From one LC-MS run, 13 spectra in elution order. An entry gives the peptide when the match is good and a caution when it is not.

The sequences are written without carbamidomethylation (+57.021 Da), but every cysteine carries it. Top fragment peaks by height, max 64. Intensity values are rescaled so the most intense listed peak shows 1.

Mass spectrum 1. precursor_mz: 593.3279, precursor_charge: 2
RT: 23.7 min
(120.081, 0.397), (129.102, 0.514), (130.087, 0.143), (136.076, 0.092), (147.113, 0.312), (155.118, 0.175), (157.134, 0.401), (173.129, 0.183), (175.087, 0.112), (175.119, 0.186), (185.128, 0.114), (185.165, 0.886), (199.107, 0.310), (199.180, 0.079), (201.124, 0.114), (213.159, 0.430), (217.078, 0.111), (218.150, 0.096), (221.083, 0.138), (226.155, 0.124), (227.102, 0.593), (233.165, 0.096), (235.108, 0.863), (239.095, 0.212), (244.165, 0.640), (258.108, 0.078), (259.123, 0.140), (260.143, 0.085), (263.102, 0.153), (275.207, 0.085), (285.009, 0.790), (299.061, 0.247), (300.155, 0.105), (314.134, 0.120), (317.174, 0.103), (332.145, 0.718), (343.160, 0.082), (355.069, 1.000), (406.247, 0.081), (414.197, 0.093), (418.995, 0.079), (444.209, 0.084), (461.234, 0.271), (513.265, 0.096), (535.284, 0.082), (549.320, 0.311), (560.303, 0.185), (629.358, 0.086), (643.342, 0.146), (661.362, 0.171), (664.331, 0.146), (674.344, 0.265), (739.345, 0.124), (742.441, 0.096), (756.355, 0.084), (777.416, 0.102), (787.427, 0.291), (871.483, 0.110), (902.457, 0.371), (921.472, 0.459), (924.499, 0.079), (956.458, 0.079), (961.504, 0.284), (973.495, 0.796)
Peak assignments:
y1 +K: 147.11
y2 +A: 218.15
y4 +NE: 461.23
y5 +V: 560.30
y6 +N: 674.34
y7 +L: 787.43
y8 +D: 902.46
y9 +A: 973.50
b2 +VL: 213.16
y1-H2O: 129.10
y1-NH3: 130.09
y2-NH3: 201.12
y4-NH3: 444.21
y9-NH3: 956.46
y10-NH3^2+: 535.28
a2: 185.17
internal LAD: 300.16
internal DLN: 343.16
internal ADLN: 414.20
Best match: VLADLNVNEAK (confidence 99%)
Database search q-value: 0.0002; Taxon: Apis mellifera
Looks chimeric with: DFGSIEEMKK (2+), giving b2 263.10, y2 275.21, y3 406.25, y5 664.33, y6 777.42, y8 921.47

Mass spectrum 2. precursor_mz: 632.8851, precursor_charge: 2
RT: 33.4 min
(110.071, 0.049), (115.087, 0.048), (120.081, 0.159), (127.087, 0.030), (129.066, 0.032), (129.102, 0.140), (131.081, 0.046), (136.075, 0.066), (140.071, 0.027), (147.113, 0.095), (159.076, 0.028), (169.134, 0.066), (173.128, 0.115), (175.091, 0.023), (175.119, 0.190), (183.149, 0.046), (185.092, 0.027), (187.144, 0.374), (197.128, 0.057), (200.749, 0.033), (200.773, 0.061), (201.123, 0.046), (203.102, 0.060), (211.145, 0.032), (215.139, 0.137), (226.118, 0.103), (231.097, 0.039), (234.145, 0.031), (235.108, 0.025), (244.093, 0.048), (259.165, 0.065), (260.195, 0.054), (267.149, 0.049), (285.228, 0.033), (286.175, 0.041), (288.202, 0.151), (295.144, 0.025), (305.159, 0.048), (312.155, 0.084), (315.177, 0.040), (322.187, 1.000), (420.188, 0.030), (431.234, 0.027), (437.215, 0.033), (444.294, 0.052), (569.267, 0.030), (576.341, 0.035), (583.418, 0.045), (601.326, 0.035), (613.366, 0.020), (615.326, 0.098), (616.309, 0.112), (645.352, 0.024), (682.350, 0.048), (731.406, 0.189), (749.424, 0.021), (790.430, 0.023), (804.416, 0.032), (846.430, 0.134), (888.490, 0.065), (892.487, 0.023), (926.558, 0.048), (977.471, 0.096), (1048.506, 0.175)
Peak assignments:
y1 +K: 147.11
y2 +I: 260.20
y5 +PLL: 583.42
y8 +QTN: 926.56
y10^2+ +PQ: 576.34
b2 +LP: 211.15
b6: 682.35
b8 +PL: 892.49
y1-H2O: 129.10
a2: 183.15
Best match: LPQQTNPLLIK (confidence 90%)
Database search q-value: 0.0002; Taxon: Apis mellifera

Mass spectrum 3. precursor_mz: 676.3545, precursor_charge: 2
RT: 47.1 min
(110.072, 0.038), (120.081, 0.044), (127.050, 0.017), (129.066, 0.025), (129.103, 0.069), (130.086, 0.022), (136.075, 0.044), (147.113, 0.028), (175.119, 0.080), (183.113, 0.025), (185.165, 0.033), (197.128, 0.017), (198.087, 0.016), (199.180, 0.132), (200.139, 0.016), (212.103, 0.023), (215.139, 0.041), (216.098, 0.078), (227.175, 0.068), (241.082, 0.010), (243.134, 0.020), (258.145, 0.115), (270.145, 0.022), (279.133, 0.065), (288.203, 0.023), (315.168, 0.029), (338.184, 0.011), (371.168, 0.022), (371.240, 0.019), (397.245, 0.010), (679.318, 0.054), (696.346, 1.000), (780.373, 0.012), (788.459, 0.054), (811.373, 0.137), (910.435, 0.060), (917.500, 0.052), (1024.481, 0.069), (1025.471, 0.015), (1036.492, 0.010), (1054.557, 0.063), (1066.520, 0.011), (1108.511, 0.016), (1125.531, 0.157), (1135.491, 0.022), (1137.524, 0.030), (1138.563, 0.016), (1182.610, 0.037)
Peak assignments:
y1 +R: 175.12
y2 +Y: 338.18
y5 +PNF: 696.35
y6 +D: 811.37
y7 +V: 910.44
y8 +N: 1024.48
y9 +T: 1125.53
b2 +LL: 227.18
y5-NH3: 679.32
y9-NH3: 1108.51
a2: 199.18
internal LT-H2O: 197.13
internal TN-H2O: 198.09
internal PN: 212.10
internal LT: 215.14
internal TN: 216.10
internal TNV: 315.17
immonium F: 120.08
immonium Y: 136.08
Best match: LLTNVDPNFYR (confidence 99%)
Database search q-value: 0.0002; Taxon: Apis mellifera

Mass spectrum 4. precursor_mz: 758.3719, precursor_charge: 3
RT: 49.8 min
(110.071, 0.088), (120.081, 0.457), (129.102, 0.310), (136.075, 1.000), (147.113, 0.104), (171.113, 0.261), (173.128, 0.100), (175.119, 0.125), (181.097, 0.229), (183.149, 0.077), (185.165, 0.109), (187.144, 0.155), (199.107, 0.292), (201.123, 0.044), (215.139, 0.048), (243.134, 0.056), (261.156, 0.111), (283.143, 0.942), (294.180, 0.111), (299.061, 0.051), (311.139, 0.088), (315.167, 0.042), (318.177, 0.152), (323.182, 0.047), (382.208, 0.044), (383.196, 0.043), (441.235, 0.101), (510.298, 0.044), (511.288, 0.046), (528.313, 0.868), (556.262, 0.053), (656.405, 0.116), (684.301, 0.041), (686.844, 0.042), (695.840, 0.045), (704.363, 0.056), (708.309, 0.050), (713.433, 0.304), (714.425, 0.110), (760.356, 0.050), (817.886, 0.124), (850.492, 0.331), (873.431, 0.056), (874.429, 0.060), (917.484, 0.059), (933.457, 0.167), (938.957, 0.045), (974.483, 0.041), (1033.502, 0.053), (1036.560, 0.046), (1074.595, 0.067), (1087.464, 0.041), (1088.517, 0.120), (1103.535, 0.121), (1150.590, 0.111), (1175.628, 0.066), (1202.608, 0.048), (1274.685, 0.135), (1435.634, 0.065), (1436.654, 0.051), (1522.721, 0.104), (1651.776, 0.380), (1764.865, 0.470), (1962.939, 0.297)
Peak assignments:
y1 +K: 147.11
y2 +N: 261.16
y3 +G: 318.18
y5 +PL: 528.31
y6 +K: 656.41
y7 +G: 713.43
y8 +H: 850.49
y9 +W: 1036.56
y10 +N: 1150.59
y12^2+ +QE: 704.36
y13 +D: 1522.72
y14 +E: 1651.78
y15 +I: 1764.87
y16^2+ +T: 933.46
y17 +P: 1962.94
b2 +YF: 311.14
y1-H2O: 129.10
y5-NH3: 511.29
y12-NH3^2+: 695.84
y14-NH3^2+: 817.89
y15-NH3^2+: 874.43
a2: 283.14
internal LG: 171.11
internal PT-H2O: 181.10
internal TI-CO: 187.14
internal PT: 199.11
internal TI: 215.14
internal IE: 243.13
internal HGK: 323.18
internal PLGN: 382.21
internal PTIE: 441.24
internal PTIED: 556.26
immonium H: 110.07
immonium F: 120.08
immonium Y: 136.08
Best match: YFPTIEDQENWHGKPLGNK (confidence 99%)
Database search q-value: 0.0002; Taxon: Apis mellifera

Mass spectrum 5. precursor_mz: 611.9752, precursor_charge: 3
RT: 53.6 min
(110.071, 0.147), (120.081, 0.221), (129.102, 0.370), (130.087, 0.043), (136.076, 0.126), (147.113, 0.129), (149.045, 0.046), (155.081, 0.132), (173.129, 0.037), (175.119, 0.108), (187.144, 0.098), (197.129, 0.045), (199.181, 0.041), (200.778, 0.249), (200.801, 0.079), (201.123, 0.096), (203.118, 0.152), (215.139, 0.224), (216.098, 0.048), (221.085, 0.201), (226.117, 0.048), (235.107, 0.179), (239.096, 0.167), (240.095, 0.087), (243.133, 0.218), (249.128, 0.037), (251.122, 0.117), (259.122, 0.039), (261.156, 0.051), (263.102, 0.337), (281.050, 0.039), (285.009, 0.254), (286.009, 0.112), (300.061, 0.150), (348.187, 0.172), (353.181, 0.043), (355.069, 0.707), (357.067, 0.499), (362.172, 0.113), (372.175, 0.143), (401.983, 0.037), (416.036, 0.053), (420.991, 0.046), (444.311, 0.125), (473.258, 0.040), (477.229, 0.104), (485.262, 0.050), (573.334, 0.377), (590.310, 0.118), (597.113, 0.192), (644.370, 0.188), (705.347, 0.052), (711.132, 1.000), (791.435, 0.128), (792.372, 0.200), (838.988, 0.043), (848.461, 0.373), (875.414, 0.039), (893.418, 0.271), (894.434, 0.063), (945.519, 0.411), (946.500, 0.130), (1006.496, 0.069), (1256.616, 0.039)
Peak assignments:
y1 +K: 147.11
y2 +N: 261.16
y3 +S: 348.19
y4 +E: 477.23
y5 +L: 590.31
y6 +D: 705.35
y7 +S: 792.37
y8 +T: 893.42
y9 +I: 1006.50
b2 +LE: 243.13
b3 +E: 372.18
b4 +L: 485.26
y1-H2O: 129.10
y1-NH3: 130.09
y8-H2O: 875.41
a2: 215.14
Best match: LEELQSQITSDLESNK (confidence 99%)
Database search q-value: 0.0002; Taxon: Apis mellifera

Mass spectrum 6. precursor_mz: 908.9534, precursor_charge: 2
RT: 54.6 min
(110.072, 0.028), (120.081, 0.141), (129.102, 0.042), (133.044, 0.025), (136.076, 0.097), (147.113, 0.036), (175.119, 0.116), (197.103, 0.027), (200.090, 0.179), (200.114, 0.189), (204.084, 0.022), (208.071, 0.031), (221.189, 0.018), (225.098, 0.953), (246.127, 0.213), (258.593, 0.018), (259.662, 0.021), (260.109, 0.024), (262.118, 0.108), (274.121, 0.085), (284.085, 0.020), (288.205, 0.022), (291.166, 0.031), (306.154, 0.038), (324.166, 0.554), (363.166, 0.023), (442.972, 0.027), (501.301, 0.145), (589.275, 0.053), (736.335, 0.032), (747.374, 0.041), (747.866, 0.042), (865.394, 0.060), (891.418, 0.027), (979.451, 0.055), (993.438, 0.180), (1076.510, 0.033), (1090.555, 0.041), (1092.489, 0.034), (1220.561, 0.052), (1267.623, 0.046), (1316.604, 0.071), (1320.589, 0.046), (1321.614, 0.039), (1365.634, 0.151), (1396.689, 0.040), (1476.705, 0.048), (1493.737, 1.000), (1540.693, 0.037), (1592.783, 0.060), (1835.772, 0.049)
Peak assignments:
y1 +K: 147.11
y3 +GS: 291.17
y5 +PL: 501.30
y11: 1267.62
y12 +E: 1396.69
y13 +P: 1493.74
y13^2+: 747.37
y14 +V: 1592.78
b2 +SH: 225.10
b3 +V: 324.17
b11: 1316.60
y1-H2O: 129.10
y13-NH3: 1476.71
b3-H2O: 306.15
a2: 197.10
immonium H: 110.07
immonium F: 120.08
Best match: SHVPEFFSNRDPLGSK (confidence 90%)
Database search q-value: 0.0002; Taxon: Apis mellifera

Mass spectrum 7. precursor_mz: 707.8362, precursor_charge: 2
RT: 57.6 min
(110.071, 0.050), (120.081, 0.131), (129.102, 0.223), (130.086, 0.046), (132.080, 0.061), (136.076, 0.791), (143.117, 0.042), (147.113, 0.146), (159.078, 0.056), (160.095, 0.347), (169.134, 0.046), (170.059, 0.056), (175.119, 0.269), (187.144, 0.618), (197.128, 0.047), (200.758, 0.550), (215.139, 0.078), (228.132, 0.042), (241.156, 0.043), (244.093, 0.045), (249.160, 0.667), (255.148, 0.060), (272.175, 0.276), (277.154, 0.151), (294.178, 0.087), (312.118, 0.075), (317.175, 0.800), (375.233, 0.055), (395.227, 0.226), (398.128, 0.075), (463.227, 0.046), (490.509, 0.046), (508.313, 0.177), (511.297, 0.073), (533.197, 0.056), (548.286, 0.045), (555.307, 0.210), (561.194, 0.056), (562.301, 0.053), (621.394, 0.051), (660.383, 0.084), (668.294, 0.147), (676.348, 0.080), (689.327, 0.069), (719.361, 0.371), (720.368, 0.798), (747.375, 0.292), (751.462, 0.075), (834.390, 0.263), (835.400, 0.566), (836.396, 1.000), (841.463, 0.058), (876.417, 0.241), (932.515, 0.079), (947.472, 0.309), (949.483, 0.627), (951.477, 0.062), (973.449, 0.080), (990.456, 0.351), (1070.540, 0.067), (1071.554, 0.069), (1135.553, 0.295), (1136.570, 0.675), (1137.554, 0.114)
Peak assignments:
y1 +R: 175.12
y4 +EMI: 548.29
y5 +Q: 676.35
y6 +A: 747.38
y7 +E: 876.42
y8 +N: 990.46
b3 +[-17.0265]-QAE: 312.12
b6 +LNE: 668.29
y8-NH3: 973.45
Best match: [-17.0265]-QAELNEAQEMIR (confidence 90%)
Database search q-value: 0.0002; Taxon: Apis mellifera

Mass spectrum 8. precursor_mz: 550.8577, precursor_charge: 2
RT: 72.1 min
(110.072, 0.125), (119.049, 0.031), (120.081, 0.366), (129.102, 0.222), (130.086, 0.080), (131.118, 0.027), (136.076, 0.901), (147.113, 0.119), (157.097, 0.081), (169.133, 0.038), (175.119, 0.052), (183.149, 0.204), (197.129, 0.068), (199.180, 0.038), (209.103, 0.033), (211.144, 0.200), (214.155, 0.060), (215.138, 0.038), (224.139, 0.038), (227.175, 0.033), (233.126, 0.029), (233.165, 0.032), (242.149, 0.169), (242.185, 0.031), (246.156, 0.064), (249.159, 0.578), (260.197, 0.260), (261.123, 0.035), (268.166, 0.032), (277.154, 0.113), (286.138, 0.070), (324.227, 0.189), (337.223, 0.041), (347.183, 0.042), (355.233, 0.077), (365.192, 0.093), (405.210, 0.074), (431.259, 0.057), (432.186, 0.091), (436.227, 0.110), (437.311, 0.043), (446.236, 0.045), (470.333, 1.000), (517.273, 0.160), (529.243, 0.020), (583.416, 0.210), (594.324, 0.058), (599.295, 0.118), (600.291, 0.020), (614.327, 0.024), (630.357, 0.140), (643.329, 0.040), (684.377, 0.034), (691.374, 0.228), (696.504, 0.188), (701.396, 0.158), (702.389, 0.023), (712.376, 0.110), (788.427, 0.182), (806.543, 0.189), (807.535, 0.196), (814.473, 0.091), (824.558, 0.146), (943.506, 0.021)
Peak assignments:
y1 +K: 147.11
y2 +L: 260.20
y4 +PI: 470.33
y5 +I: 583.42
y6 +I: 696.50
y7 +Q: 824.56
b2 +YL: 277.15
b3 +Q: 405.21
y1-H2O: 129.10
y1-NH3: 130.09
y2-H2O: 242.19
y7-NH3: 807.54
a2: 249.16
internal IP-CO: 183.15
internal II-CO: 199.18
internal IP: 211.14
internal LQ-CO: 214.16
internal II: 227.18
internal LQ: 242.15
internal IIP: 324.23
internal LQI: 355.23
internal IIPI: 437.31
immonium Y: 136.08
Best match: YLQIIPILK (confidence 99%)
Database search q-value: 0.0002; Taxon: Apis mellifera
Looks chimeric with: NLHAYLFPPYGNIK (3+), giving b3 365.19, y4 431.26, b4 436.23, y5 594.32, b5 599.30, y6 691.37, b6 712.38, y7 788.43

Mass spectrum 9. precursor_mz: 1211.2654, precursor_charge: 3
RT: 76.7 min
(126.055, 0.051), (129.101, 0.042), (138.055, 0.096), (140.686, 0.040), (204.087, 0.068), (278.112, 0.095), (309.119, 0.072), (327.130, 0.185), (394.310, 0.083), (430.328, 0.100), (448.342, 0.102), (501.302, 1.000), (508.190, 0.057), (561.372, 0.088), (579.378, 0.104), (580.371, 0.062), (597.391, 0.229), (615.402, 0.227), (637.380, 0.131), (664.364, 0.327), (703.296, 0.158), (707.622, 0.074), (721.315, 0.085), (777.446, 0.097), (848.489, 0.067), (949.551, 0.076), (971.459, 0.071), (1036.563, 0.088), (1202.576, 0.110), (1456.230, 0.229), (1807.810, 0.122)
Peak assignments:
y5: 501.30
y6 +Y: 664.36
y7 +L: 777.45
y8 +A: 848.49
y10 +ST: 1036.56
y28^2+: 1456.23
b6: 721.32
y1-H2O: 129.10
b3-H2O: 327.13
b6-H2O: 703.30
internal YN: 278.11
Best match: ESQYNVPPISHEQTGPSAPVYNSLSTALYPSLGK (confidence 60%) or other (confidence 40%)

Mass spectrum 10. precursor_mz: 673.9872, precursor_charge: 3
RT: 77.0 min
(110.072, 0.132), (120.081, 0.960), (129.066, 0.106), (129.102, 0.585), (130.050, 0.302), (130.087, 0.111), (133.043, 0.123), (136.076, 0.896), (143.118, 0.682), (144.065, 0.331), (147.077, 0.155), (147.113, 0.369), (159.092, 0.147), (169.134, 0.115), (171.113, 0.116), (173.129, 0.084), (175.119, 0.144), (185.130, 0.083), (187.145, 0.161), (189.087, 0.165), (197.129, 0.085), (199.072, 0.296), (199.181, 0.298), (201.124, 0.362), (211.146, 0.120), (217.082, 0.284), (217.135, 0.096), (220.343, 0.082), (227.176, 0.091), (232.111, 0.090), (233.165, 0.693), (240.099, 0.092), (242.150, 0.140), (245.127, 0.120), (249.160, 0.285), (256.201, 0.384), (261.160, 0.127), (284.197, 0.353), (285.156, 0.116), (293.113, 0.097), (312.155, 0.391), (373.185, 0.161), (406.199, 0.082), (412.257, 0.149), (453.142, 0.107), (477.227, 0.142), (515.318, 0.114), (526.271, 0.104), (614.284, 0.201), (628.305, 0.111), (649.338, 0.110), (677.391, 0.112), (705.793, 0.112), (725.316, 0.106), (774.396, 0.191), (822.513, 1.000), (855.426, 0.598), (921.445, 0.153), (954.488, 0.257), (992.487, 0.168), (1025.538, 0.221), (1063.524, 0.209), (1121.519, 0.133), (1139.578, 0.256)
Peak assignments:
y1 +K: 147.11
y4 +SQD: 477.23
y5 +H: 614.28
y7 +LQ: 855.43
y8 +V: 954.49
y9 +A: 1025.54
y10 +N: 1139.58
b2 +DT: 217.08
y1-H2O: 129.10
y1-NH3: 130.09
y6-NH3: 725.32
b2-H2O: 199.07
b3-H2O: 312.16
a2: 189.09
internal AVL: 284.20
internal VNA: 285.16
internal YEC: 453.14
immonium H: 110.07
immonium C(cam): 133.04
immonium Y: 136.08
Best match: DTLYECVNAVLQHSQDK (confidence 99%)
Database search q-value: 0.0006; Taxon: Apis mellifera

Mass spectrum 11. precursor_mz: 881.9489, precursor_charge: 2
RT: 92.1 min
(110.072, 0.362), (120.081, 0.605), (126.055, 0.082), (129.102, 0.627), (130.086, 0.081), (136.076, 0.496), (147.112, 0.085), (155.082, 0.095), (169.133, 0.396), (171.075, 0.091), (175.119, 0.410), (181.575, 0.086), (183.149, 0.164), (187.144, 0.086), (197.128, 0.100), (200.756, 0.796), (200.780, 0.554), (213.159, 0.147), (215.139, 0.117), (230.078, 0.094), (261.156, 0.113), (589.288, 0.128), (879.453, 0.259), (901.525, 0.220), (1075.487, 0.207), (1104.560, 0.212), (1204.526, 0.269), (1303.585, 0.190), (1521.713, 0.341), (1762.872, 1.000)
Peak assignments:
y1 +R: 175.12
y5: 589.29
y9: 1075.49
y10 +E: 1204.53
y11 +V: 1303.59
y13 +AF: 1521.71
prec: 1762.87
immonium F: 120.08
Best match: KLAFVEDELEVAEDR (confidence 90%)
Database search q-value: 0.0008; Taxon: Apis mellifera

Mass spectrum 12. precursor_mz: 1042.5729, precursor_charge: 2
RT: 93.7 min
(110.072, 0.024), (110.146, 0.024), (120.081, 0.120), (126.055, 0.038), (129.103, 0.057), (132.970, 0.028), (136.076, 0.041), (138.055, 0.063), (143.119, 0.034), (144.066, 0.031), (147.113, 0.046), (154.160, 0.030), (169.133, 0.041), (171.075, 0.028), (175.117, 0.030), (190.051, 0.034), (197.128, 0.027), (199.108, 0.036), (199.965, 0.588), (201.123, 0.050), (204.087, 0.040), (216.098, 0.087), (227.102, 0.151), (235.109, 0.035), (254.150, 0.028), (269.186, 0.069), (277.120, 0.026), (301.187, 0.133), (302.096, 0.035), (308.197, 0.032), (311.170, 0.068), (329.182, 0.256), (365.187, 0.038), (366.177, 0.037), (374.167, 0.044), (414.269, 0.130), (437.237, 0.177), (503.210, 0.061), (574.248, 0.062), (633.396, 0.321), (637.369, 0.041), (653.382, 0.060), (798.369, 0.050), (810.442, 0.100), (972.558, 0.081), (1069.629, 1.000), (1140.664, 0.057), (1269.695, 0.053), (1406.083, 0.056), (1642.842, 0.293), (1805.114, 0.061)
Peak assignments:
y1 +K: 147.11
y5: 633.40
y9: 1069.63
y10 +A: 1140.66
y11 +E: 1269.70
b2 +LS: 201.12
b4 +AG: 329.18
y1-H2O: 129.10
b3-H2O: 254.15
b4-H2O: 311.17
a4: 301.19
internal PE-CO: 199.11
internal SAG: 216.10
internal PE: 227.10
internal EF: 277.12
internal PPI: 308.20
internal PEF: 374.17
internal PPIE: 437.24
internal PEFE: 503.21
internal PEFEA: 574.25
immonium F: 120.08
immonium Y: 136.08
Best match: LSAGIPEFEAPPIEPLYLK (confidence 99%)
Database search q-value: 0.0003

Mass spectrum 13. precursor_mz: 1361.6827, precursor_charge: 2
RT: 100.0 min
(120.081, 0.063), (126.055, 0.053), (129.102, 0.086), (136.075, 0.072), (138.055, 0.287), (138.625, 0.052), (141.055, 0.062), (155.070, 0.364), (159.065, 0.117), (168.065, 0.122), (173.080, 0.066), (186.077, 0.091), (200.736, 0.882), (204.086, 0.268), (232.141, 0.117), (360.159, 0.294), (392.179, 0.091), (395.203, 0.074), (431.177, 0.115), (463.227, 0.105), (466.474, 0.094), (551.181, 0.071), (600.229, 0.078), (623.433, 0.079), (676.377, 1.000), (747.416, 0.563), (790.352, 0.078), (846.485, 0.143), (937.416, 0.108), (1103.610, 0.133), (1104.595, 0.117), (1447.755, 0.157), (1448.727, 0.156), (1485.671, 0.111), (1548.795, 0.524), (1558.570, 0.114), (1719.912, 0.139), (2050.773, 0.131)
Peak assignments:
y2 +GR: 232.14
y3 +Y: 395.20
y6 +PAL: 676.38
y7 +A: 747.42
y8 +V: 846.49
y14: 1447.76
y15 +T: 1548.80
b3 +MLD: 360.16
internal PWM[+15.9949]: 431.18
immonium Y: 136.08
Best match: MLDIPWM[+15.9949]TGITSQEGSLVAPALYGR (confidence 90%)
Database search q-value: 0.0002; Taxon: Apis mellifera

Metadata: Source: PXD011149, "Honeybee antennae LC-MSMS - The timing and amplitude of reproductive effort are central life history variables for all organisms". Derived from Apis mellifera. Peptides were produced with trypsin as the protease. The instrument was Q Exactive.